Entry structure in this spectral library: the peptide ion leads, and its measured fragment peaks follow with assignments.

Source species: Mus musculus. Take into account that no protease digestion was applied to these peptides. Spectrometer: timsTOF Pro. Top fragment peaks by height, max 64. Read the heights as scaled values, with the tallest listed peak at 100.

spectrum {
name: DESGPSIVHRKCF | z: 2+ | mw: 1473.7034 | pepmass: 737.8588
mz            Relative [%]  Ion
422.211       1
544.790       2
553.287       4             y4+
555.189       1
573.210       1             b6+
640.303       1
646.808       1             b12-NH3++
668.279       1             b7-H2O+
673.324       1             y5-NH3+
686.307       1
690.345       7             y5+
789.415       8             y6+
902.470       3
922.419       1             b9+
989.530       3             y8+
1071.493      1
1086.585      9             y9+
1125.590      1             y10-H2O+
1143.597      9             y10+
1206.589      6
1212.636      2             y11-H2O+
1230.628      13            y11+
1309.629      5             b12+
1327.667      5
1341.657      2             y12-H2O+
1359.673      8             y12+
1438.678      2
1442.685      1
1456.688      9
1458.671      1
1474.699      100           p+
}
Probability correct: 0.99

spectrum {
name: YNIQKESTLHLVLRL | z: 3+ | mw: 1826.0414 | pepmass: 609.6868
mz            Relative [%]  Ion
278.106       12            b2+
313.149       6
346.199       18
395.189       6
401.277       14            y3+
402.225       9
410.236       9
426.204       14
430.225       9
459.292       9
467.237       6
482.767       10
493.263       7
497.268       25
500.350       23            y4+
502.247       6
527.256       6
541.288       6
546.323       34
548.272       6
553.298       9
559.294       6
563.279       13
580.301       16
598.315       16
606.351       7
613.439       26            y5+
617.355       22
669.359       7
684.349       7
686.380       13
693.389       25
704.383       100
708.336       6
711.401       25
713.409       8
750.494       52            y6+
751.468       9
775.434       7
782.443       21
786.927       6
803.456       12
877.464       7
883.487       10
897.460       15
964.462       8             b8+
998.514       9
1026.488      37
1034.577      10
1180.693      12            y10+
1221.605      22
1289.734      11
1306.772      12
1308.790      47            y11+
1418.829      21            y12-H2O+
1436.866      24            y12+
1437.624      7
1437.849      9
1550.945      24
1663.922      13
1666.922      7
1827.037      89            p+
2366.321      6
2663.405      10
}
Probability correct: 0.99